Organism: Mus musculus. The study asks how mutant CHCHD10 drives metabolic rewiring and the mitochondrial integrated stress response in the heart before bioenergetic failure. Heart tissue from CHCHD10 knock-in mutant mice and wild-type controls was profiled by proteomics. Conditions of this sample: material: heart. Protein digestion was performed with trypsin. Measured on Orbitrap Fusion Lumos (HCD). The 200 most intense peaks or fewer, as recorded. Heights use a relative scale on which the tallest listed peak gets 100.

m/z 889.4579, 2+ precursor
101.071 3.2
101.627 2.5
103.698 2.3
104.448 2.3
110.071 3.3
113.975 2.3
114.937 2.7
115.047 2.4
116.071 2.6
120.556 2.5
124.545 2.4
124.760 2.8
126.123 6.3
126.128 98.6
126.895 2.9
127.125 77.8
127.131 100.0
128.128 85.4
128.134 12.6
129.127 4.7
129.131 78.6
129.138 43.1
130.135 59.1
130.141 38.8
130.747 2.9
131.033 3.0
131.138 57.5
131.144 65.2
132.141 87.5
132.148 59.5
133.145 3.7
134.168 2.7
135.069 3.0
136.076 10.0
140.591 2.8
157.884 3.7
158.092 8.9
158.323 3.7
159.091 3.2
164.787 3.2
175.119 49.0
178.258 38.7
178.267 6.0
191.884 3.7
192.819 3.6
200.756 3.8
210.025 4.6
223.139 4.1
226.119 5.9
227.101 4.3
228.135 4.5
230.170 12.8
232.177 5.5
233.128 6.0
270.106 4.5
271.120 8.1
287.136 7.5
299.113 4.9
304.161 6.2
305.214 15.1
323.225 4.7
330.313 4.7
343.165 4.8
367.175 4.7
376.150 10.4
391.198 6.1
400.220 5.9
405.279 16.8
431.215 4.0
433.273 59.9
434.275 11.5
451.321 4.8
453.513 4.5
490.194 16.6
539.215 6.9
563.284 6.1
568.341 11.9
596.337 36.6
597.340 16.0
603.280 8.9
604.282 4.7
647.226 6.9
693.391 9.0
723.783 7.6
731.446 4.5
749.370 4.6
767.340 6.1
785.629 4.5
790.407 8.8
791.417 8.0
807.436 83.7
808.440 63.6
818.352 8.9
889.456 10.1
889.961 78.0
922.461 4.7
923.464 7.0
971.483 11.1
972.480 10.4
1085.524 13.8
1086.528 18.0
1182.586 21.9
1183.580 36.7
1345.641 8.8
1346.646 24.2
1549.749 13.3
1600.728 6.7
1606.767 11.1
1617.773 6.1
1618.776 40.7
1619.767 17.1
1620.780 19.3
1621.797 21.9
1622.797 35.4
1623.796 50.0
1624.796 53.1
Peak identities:
* 175.119 = y1
* 304.161 = y2
* 807.436 = y6
* 922.461 = y7
* 1182.586 = y9
* 1345.641 = y10
* 433.273 = b1
* 596.337 = b2
* 693.391 = b3
* 971.483 = b5
* 1085.524 = b6
* 158.092 = y1-17
* 287.136 = y2-17
* 400.220 = y3-17
* 563.284 = y4-17
* 790.407 = y6-17
* 405.279 = a1
* 568.341 = a2
* 889.456 = precursor^2
* 343.165 = N(+0.98)NL internal
* 376.150 = PYN(+0.98) internal
* 391.198 = NLY internal
* 490.194 = PYN(+0.98)N internal
* 539.215 = YPYN(+0.98) internal
* 603.280 = PYN(+0.98)NL internal
* 101.071 = Imm-Q
* 136.076 = Imm-Y
* 305.214 = intact tag
* 126.123 = tag reporter
* 126.128 = tag reporter
* 127.125 = tag reporter
* 127.131 = tag reporter
* 128.128 = tag reporter
* 128.134 = tag reporter
* 129.127 = tag reporter
* 129.131 = tag reporter
* 129.138 = tag reporter
* 130.135 = tag reporter
* 130.141 = tag reporter
* 131.138 = tag reporter
* 131.144 = tag reporter
* 132.141 = tag reporter
* 132.148 = tag reporter
* 133.145 = tag reporter
* 434.275 = b1 isotope
* 597.340 = b2 isotope
* 604.282 = PYN(+0.98)NL internal isotope
* 791.417 = y6-17 isotope
* 808.440 = y6 isotope
* 972.480 = b5 isotope
* 1086.528 = b6 isotope
Sequence: (+304.21)-QYPYN(+0.98)NLYLER, 0.99
Modified residues: a TMTpro tag on the N-terminus and deamidation on N5 | Formula: C76[13C]7H121N17[15N]2O24 | Theoretical neutral mass: 1776.9007 Da | Bonds covered: 8 of 10 | Protein match: NADH dehydrogenase [ubiquinone] 1 beta subcomplex subunit 8, mitochondrial (Ndufb8, Q9D6J5) | Precursor neutral mass: 1776.901 Da | Residues the ladder does not order: L7-L9